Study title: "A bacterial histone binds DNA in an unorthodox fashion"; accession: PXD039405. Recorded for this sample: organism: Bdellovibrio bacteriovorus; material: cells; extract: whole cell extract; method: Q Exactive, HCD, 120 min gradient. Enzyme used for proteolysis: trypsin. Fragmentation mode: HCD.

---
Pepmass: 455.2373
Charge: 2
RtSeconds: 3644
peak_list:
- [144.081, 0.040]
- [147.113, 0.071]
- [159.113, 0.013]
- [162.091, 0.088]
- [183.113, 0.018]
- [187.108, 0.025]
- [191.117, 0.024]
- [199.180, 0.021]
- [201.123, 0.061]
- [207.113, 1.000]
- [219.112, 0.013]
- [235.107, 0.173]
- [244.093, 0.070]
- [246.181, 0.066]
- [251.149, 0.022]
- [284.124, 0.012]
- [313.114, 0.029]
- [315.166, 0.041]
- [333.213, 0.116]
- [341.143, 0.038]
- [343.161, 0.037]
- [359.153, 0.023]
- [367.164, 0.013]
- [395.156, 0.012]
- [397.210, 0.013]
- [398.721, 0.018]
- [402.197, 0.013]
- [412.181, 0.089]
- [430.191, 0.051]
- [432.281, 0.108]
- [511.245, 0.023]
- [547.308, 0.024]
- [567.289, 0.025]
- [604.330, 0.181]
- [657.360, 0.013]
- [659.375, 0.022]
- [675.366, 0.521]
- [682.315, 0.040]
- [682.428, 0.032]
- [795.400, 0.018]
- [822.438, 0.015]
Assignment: SFAGDVSVK
How sure: firm, 99%
Monoisotopic mass: 908.4603 Da; Precursor error: -0.3 ppm; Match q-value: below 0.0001; Protein: ATP synthase subunit delta (atpH, Q6MGM4); Organism: Bdellovibrio bacteriovorus
Assigned peaks:
- y1, 147.113
- y2, 246.181
- y3, 333.213
- y4, 432.281
- y5, 547.308
- y6, 604.330
- y7, 675.366
- y8, 822.438
- b2, 235.107
- y7-H2O, 657.360
- a2, 207.113
- internal-VS-CO, 159.113
- internal-VS, 187.108
- internal-FA-CO, 191.117
- internal-FA, 219.112
- internal-AGD, 244.093
- internal-AGDV, 343.161
- internal-GDVS, 359.153